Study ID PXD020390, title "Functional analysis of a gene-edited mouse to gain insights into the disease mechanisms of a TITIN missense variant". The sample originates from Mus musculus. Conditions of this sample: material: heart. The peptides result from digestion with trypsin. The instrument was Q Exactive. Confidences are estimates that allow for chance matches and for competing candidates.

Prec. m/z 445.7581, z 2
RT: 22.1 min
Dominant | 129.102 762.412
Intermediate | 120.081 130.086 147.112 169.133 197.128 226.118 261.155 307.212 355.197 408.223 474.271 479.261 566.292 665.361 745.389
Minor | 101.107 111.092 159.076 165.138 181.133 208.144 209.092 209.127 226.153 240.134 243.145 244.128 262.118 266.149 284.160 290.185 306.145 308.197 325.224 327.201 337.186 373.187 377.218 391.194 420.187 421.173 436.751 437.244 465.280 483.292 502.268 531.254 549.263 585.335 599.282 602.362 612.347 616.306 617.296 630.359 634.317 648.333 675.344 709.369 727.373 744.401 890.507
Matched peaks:
* 101.107 = a1
* 120.081 = immonium F
* 129.102 = y1-H2O
* 130.086 = y1-NH3
* 147.112 = y1
* 159.076 = SA internal
* 169.133 = PV-CO internal
* 197.128 = PV internal
* 208.144 = b2-H2O
* 209.127 = b2-NH3
* 226.153 = b2
* 240.134 = y4++
* 243.145 = y2-H2O
* 244.128 = y2-NH3
* 261.155 = y2
* 262.118 = FN internal
* 266.149 = PVS-H2O internal
* 284.160 = PVS internal
* 306.145 = SAF internal
* 307.212 = b3-H2O
* 308.197 = b3-NH3
* 325.224 = b3
* 355.197 = PVSA internal
* 391.194 = y3-NH3
* 408.223 = y3
* 420.187 = SAFN internal
* 436.751 = precursor-H2O++
* 437.244 = precursor-NH3++
* 465.280 = b5-H2O
* 479.261 = y4
* 483.292 = b5
* 502.268 = PVSAF internal
* 549.263 = y5-NH3
* 566.292 = y5
* 602.362 = a6
* 612.347 = b6-H2O
* 616.306 = PVSAFN internal
* 630.359 = b6
* 648.333 = y6-NH3
* 665.361 = y6
* 727.373 = b7-NH3
* 744.401 = b7
* 745.389 = y7-NH3
* 762.412 = y7
* 890.507 = precursor
ID: KPVSAFNK
How sure: almost certain, 99%
Competing matches: none found
Elemental formula: C41H67N11O11
Calculated mass: 889.5022 Da
Precursor mass error: -0.6 ppm
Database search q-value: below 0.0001
Species: Mus musculus
Order not shown by the fragments: none